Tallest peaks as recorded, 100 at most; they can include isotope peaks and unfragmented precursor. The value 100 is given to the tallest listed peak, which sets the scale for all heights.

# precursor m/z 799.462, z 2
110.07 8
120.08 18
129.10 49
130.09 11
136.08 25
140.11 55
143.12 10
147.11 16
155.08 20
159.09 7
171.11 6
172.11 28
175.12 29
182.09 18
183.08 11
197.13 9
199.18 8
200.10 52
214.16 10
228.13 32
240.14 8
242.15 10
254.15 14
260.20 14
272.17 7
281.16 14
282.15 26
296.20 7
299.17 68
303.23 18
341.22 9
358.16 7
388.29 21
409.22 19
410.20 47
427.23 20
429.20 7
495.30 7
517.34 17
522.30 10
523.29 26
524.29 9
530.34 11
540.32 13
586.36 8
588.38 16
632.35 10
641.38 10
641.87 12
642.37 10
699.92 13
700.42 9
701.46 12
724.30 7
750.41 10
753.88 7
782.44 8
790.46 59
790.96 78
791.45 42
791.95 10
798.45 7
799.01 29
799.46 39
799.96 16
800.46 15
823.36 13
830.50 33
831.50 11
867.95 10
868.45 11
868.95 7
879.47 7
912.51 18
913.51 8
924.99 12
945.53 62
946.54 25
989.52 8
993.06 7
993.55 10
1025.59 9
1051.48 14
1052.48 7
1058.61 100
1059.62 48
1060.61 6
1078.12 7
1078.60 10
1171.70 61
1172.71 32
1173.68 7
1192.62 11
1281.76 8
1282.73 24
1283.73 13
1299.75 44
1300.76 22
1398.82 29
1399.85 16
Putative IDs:
1) QAVQILDELAEKLK: very strong, 99%
Formula: C71H124N18O23 | Calculated mass: 1596.9087 Da | Intensity explained: 74% | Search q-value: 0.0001 | Taxon: Homo sapiens
Peak labels: y9 1058.61 | p-NH3 2+ 790.96 | b3 299.17 | y8 945.53 | y10 1171.70 | p-H2O 2+ 790.46 | b2 200.10 | y1-H2O 129.10 | y9 13C 1059.62 | b4-NH3 410.20 | y11 1299.75 | p-NH3 2+ 13C 791.45 | p 2+ 799.46 | y7 830.50 | VQ internal 228.13 | y10 13C 1172.71 | y12 1398.82 | a2 172.11 | b5-NH3 523.29 | b3-NH3 282.15 | y8 13C 946.54 | y11-NH3 1282.73 | y11 13C 1300.76 | y3 388.29 | b4 427.23 | b4-H2O 409.22 | b2-H2O 182.09 | y4 517.34 | y5 588.38 | p 2+ 13C 799.96 | y1 147.11 | p 2+ 13C2 800.46 | b3-H2O 281.16 | y2 260.20 | b5 540.32 | y12 2+ 699.92 | y11-NH3 13C 1283.73 | y11-NH3 2+ 641.87 | y6 701.46 | y7 13C 831.50 | b2-NH3 183.08 | b11-H2O 1192.62 | y1-NH3 130.09 | AV-CO internal 143.12 | y11-H2O 2+ 641.38 | p-NH3 2+ 13C2 791.95 | QI internal 242.15 | b7-H2O 750.41 | QI-CO internal 214.16 | b5-H2O 522.30 | y11-NH3 2+ 13C 642.37 | b5-NH3 13C 524.29 | y12 2+ 13C 700.42 | VQI internal 341.22 | y10 2+ 586.36 | y11-H2O 1281.76 | LDE internal 358.16 | b8-H2O 879.47 | AV internal 171.11

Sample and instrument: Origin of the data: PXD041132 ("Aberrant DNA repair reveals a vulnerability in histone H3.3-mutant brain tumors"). Material from Homo sapiens was analysed. Proteins were cut into peptides with trypsin. Precursors were fragmented using HCD; instrument: Q Exactive HF.